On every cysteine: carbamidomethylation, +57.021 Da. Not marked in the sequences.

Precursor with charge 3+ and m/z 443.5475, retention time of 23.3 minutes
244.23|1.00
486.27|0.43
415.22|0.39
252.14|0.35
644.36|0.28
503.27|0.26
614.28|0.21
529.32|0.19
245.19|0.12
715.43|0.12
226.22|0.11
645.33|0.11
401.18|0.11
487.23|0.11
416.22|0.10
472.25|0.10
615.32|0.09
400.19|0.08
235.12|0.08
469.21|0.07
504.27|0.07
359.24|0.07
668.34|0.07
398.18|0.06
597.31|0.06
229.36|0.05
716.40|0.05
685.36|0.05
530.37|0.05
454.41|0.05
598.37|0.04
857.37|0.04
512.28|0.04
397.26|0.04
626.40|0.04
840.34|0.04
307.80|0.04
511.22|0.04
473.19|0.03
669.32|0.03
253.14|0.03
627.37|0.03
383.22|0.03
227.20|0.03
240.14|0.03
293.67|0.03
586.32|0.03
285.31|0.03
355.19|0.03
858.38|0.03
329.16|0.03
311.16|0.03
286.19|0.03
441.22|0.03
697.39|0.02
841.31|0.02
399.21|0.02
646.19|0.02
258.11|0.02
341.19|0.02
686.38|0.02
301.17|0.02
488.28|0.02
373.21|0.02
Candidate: NHYAQAN(+0.98)GIDPK 98%
Chemical formula: C57H85N17O20
Monoisotopic mass: 1327.6157 Da
Explained intensity: 73%
Bond coverage: 9 of 11
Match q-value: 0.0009
Marked peaks:
244.23,y(2) +PK
359.24,y(3) +D
472.25,y(4) +I
529.32,y(5) +G
644.36,y(6) +N(+0.98)
715.43,y(7) +A
252.14,b(2) +NH
415.22,b(3) +Y
486.27,b(4) +A
614.28,b(5) +Q
685.36,b(6) +A
857.37,b(8) +N(+0.98)G
226.22,y(2)-H2O
341.19,y(3)-H2O
512.28,y(5)-NH3
235.12,b(2)-NH3
398.18,b(3)-NH3
469.21,b(4)-NH3
597.31,b(5)-NH3
399.21,b(3)-NH3 M+1
416.22,b(3) M+1
473.19,y(4) M+1
487.23,b(4) M+1
530.37,y(5) M+1
615.32,b(5) M+1
645.33,y(6) M+1
686.38,b(6) M+1
716.40,y(7) M+1
858.38,b(8) M+1

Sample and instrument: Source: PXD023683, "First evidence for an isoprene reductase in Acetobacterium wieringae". Experimental condition: organism: enrichment culture (Acetobacterium wieringae and Comamonas sp.); material: cells; medium: H2/bicarbonate minimal medium; treatment: isoprene; time: 10 days. Cleavage enzyme: trypsin. Data were collected with HCD fragmentation on Orbitrap Fusion Lumos. Low-resolution MS/MS; allow 0.5 m/z on fragment masses.